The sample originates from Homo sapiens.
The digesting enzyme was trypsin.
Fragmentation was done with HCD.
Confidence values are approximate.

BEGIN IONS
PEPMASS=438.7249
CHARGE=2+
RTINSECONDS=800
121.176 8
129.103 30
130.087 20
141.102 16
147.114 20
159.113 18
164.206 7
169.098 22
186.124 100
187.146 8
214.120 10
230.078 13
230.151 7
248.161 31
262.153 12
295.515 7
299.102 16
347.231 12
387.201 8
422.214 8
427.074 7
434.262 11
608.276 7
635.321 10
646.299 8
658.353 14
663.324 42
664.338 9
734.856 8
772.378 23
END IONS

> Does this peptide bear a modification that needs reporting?
The answer is no.

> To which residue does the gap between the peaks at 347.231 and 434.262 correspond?
The step is 87.031; serine (S) has residue mass 87.032 and matches it.

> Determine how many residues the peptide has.
The peptide is 8 residues long.

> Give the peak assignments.
147.114 = y1 +K, 248.161 = y2 +T, 347.231 = y3 +V, 434.262 = y4 +S, 663.324 = y6 +ND, 214.120 = b2 +NV, 129.103 = y1-H2O, 130.087 = y1-NH3, 230.151 = y2-H2O, 646.299 = y6-NH3, 186.124 = a2, 230.078 = internal ND

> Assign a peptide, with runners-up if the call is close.
NVNDSVTK (confidence 0.99)